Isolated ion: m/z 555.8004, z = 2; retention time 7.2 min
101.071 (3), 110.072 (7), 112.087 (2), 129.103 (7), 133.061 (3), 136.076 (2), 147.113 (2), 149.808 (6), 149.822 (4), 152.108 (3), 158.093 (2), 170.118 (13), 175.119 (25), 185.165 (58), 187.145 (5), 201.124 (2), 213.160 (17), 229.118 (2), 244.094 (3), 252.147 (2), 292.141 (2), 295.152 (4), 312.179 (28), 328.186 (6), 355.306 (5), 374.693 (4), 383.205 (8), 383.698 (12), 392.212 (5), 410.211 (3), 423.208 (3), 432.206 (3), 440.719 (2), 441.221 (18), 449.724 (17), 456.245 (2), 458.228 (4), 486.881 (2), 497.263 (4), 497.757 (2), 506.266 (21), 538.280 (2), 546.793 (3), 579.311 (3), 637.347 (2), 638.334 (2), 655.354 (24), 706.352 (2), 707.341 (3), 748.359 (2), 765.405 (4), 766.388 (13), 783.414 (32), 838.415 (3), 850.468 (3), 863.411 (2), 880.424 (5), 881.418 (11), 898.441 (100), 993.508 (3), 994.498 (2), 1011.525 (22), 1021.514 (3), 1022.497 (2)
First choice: VLDQK[+86.0368]EHR [90%]
Modifications: hydroxyisobutyrylation on K5 | Formula: C47H79N15O16 | Monoisotopic mass: 1109.5829 Da | Bonds covered: 7 of 7 | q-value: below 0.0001 | Source protein: Heterogeneous nuclear ribonucleoprotein A/B (Hnrnpab, Q99020) | Taxon: Mus musculus | Observed mass: 1109.586 Da | Order not fixed by the main ion series: none
Labelled peaks:
101.071 3 Imm-Q
110.072 7 Imm-H
112.087 2 Imm-R-NH3
129.103 7 unassigned
133.061 3 unassigned
136.076 2 unassigned
147.113 2 unassigned
149.808 6 unassigned
149.822 4 unassigned
152.108 3 unassigned
158.093 2 y1-NH3
170.118 13 unassigned
175.119 25 y1
185.165 58 a2
187.145 5 unassigned
201.124 2 int. LD-CO
213.160 17 b2
229.118 2 int. LD
244.094 3 int. DQ
252.147 2 unassigned
292.141 2 unassigned
295.152 4 y2-NH3
312.179 28 y2
328.186 6 b3
355.306 5 unassigned
374.693 4 unassigned
383.205 8 y5-H2O^2
383.698 12 y5-NH3^2
392.212 5 y5^2
410.211 3 unassigned
423.208 3 y3-H2O
432.206 3 unassigned
440.719 2 y6-H2O^2
441.221 18 y3
449.724 17 y6^2
456.245 2 b4
458.228 4 int. DQK[+86.0368]
486.881 2 unassigned
497.263 4 y7-H2O^2
497.757 2 y7-NH3^2
506.266 21 y7^2
538.280 2 unassigned
546.793 3 p-H2O^2
579.311 3 unassigned
637.347 2 y4-H2O
638.334 2 y4-NH3
655.354 24 y4
706.352 2 unassigned
707.341 3 unassigned
748.359 2 unassigned
765.405 4 y5-H2O
766.388 13 y5-NH3
783.414 32 y5
838.415 3 unassigned
850.468 3 unassigned
863.411 2 unassigned
880.424 5 y6-H2O
881.418 11 y6-NH3
898.441 100 y6
993.508 3 y7-H2O
994.498 2 y7-NH3
1011.525 22 y7
1021.514 3 unassigned
1022.497 2 unassigned

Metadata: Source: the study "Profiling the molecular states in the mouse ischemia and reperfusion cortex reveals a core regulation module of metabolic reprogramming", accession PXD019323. This one is from Mus musculus. The protease here was trypsin. Which instrument and fragmentation? Q Exactive Plus and HCD.